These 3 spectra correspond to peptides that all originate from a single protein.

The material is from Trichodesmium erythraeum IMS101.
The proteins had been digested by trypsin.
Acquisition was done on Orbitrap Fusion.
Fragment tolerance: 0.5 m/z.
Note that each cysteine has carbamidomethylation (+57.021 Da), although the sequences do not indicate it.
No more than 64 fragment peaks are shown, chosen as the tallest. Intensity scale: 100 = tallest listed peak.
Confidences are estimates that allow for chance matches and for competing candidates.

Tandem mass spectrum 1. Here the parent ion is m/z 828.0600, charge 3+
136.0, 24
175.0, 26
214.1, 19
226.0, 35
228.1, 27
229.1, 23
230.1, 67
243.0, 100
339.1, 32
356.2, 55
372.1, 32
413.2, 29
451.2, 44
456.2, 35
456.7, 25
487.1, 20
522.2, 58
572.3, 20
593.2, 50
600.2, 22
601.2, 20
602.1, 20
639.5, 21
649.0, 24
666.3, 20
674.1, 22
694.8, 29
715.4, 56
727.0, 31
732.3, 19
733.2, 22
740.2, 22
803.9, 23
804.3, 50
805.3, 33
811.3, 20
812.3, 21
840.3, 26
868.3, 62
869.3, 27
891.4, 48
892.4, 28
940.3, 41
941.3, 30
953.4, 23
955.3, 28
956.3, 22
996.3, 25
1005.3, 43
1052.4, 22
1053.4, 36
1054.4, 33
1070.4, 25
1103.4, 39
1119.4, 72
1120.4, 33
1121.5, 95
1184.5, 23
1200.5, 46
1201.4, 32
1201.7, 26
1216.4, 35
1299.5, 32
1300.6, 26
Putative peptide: TQEQLNNTIGSLNNSGAM[+15.9949]AAFER
How sure: secure
Fragment annotation: b2 = 230.1, y8 = 868.3, y4 = 522.2, y5 = 593.2, y3 = 451.2, y3 2+ = 226.0, b12 = 1299.5, y9 = 955.3, y8 M+1 = 869.3, y1 = 175.0, b12 M+1 = 1300.6, y12 2+ = 649.0, b5 = 600.2, y6 = 740.2, y10-NH3 = 1052.4, b4 = 487.1, y7 = 811.3, a5 = 572.3

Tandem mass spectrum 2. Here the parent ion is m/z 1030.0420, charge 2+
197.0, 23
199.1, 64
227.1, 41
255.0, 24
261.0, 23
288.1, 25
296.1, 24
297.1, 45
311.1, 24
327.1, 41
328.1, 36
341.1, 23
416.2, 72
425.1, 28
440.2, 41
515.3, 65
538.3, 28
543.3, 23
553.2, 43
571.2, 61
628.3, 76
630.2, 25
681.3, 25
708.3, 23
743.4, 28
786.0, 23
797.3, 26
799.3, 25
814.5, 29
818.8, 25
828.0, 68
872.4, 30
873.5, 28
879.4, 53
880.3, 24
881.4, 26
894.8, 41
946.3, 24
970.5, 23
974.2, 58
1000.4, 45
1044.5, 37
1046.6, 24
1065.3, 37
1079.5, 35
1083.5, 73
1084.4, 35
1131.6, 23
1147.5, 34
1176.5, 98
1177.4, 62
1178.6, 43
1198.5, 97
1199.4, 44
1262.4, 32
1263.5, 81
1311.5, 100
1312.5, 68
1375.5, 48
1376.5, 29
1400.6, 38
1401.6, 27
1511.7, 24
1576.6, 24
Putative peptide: ILEQSILDM[+15.9949]QEDLVQLR
How sure: secure
Fragment annotation: y5 = 628.3, y3 = 416.2, y4 = 515.3, a2 = 199.1, b5 = 571.2, y11 = 1375.5, y8 = 1000.4, b5-H2O = 553.2, b2 = 227.1, y9 = 1147.5, y10 = 1262.4, y7 = 872.4, y11 M+1 = 1376.5, y6 = 743.4, b7 = 797.3, y2 = 288.1, a5 = 543.3

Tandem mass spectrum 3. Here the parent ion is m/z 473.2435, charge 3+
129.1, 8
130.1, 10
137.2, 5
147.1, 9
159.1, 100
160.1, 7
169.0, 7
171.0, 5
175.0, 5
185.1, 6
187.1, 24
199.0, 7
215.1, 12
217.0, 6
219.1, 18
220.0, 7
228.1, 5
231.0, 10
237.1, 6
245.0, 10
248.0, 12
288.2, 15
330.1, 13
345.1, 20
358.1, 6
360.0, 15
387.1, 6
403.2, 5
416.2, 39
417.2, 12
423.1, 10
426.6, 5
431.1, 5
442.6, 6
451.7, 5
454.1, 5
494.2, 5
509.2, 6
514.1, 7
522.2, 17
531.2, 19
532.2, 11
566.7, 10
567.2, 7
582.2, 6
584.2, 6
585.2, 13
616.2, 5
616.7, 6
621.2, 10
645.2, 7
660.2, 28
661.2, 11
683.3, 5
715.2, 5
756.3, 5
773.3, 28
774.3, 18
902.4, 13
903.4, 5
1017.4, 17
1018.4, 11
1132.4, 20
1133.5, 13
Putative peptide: SVVDDELEDLRK
How sure: secure
Fragment annotation: a2 = 159.1, y3 = 416.2, y6 = 773.3, y5 = 660.2, b2 = 187.1, y9 = 1132.4, y4 = 531.2, y6 M+1 = 774.3, y8 = 1017.4, y9 M+1 = 1133.5, y7 = 902.4, y3 M+1 = 417.2, y8 M+1 = 1018.4, y5 M+1 = 661.2, y9 2+ = 566.7, y1 = 147.1, y1-H2O = 129.1, y4-NH3 = 514.1, b2-H2O = 169.0, b6 = 645.2, y10 2+ = 616.7, y7-H2O 2+ = 442.6, y8 2+ = 509.2, y6 2+ = 387.1, y7 M+1 = 903.4, y7 2+ = 451.7, y6-NH3 = 756.3

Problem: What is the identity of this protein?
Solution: Phage shock protein A, PspA (Tery_4081, Q10XD4).

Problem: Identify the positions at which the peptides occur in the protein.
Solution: ILEQSILDMQEDLVQLR (28-44), TQEQLNNTIGSLNNSGAMAAFER (148-170), SVVDDELEDLRK (238-249).

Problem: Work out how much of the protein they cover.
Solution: They cover 52 of 254 residues (20%).